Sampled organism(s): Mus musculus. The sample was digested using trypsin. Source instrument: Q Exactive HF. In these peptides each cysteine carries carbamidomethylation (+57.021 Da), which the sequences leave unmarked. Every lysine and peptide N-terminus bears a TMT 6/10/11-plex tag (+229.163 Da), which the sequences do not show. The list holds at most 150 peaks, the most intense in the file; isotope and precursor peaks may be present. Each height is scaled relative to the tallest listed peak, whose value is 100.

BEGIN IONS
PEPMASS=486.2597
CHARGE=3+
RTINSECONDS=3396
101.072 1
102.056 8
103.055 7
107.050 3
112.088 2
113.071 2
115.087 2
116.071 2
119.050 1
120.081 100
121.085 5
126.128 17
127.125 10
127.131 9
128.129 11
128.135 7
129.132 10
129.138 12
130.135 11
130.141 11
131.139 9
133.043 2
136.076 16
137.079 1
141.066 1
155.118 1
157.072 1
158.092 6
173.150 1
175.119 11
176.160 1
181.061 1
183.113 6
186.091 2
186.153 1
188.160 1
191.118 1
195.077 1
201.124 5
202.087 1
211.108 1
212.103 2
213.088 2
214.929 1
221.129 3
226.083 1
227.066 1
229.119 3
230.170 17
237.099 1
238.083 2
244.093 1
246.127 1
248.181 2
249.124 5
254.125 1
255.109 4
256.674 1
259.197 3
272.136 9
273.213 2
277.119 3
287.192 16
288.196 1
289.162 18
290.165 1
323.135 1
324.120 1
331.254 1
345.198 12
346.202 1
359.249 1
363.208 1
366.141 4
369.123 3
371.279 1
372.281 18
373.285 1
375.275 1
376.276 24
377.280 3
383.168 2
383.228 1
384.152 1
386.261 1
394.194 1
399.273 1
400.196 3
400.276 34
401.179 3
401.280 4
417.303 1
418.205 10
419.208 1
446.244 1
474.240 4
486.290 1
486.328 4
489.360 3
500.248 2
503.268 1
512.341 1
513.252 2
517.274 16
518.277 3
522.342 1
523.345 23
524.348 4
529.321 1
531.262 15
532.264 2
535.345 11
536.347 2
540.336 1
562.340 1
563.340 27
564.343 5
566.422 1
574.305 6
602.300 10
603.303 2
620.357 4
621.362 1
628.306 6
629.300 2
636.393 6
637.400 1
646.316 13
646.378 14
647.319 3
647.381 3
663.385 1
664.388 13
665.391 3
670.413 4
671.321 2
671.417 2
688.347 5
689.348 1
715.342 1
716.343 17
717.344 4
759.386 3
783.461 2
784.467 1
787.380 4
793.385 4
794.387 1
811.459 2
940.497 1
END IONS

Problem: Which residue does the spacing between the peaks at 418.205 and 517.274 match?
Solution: The two peaks differ by 99.069; this matches valine (V), residue mass 99.068.

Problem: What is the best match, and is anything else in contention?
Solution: GLYTFEVENR
Reliability: 99%

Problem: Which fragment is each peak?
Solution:
175.119 y1
289.162 y2
418.205 y3
517.274 y4
646.316 y5
793.385 y6
287.192 b1
400.276 b2
563.340 b3
664.388 b4
811.459 b5
940.497 b6
158.092 y1-NH3
272.136 y2-NH3
400.196 y3-H2O
401.179 y3-NH3
500.248 y4-NH3
628.306 y5-H2O
646.378 b4-H2O
259.197 a1
372.281 a2
535.345 a3
636.393 a4
783.461 a5
201.124 internal-EV-CO
211.108 internal-EV-H2O
221.129 internal-TF-CO
226.083 internal-EN-H2O
229.119 internal-EV
244.093 internal-EN
249.124 internal-TF
277.119 internal-FE
102.056 imm. E
112.088 imm. R-NH3
120.081 imm. F
136.076 imm. Y
230.170 intact tag
126.128 reporter ion
127.125 reporter ion
127.131 reporter ion
128.129 reporter ion
128.135 reporter ion
129.132 reporter ion
129.138 reporter ion
130.135 reporter ion
130.141 reporter ion
131.139 reporter ion
121.085 imm. F iso1
137.079 imm. Y iso1
288.196 b1 iso1
290.165 y2 iso1
373.285 a2 iso1
401.280 b2 iso1
419.208 y3 iso1
518.277 y4 iso1
536.347 a3 iso1
564.343 b3 iso1
637.400 a4 iso1
647.319 y5 iso1
647.381 b4-H2O iso1
665.391 b4 iso1
784.467 a5 iso1
794.387 y6 iso1
Likely also present: DEGANAFFK, 3+, precursor 486.27. Ions: y1 376.276, b2 474.240, y2 523.345, b3 531.262, b4 602.300, y3 670.413, b5 716.343, b6 787.380